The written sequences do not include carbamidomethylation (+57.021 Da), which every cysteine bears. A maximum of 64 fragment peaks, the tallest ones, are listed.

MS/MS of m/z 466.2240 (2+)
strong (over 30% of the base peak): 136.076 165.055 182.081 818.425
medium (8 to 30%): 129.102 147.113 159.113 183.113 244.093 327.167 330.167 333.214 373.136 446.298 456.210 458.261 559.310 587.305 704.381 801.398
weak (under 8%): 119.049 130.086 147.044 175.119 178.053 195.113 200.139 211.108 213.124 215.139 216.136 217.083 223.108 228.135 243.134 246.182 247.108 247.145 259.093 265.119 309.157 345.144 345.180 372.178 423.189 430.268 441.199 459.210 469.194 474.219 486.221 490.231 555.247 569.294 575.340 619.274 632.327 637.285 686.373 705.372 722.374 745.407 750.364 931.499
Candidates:
1) KSEIEYY (0.95)
Mods: none
Elemental formula: C43H62N8O15
Monoisotopic mass: 930.4335 Da
Mass error: -0.0 ppm
Matched intensity: 41%
Protein: Large ribosomal subunit protein eL30 (Rpl30, P62889)
Position in protein: 57-63
Neutral mass: 930.433 Da
Peptide ends: one end was not made by the enzyme
Order not fixed by the main ion series: K1-S2
Interpreted peaks: immonium Y = 136.076; y1 = 182.081; b2 = 216.136; b3-H2O = 327.167; int(SEI) = 330.167; y2 = 345.144; b3 = 345.180; int(EIE) = 372.178; a4 = 430.268; b4 = 458.261; int(SEIE) = 459.210; a5 = 559.310; b5-H2O = 569.294; b5 = 587.305; a6 = 722.374; b6 = 750.364

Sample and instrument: The sample comes from Mus musculus. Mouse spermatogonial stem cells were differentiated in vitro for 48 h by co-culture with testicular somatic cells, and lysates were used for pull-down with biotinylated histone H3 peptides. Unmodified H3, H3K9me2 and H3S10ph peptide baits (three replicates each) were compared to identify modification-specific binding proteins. The sample: strain: EGFP-SSC cell line; material: spermatogonial stem cell lysate; treatment: H3S10ph peptide bait; time: 48 h differentiation co-culture; extract: biotin-streptavidin peptide pull-down, on-bead digest. The protease used was trypsin. MS/MS acquired on Orbitrap Fusion Lumos. Charge deconvolution was applied to those fragments whose charge was readable.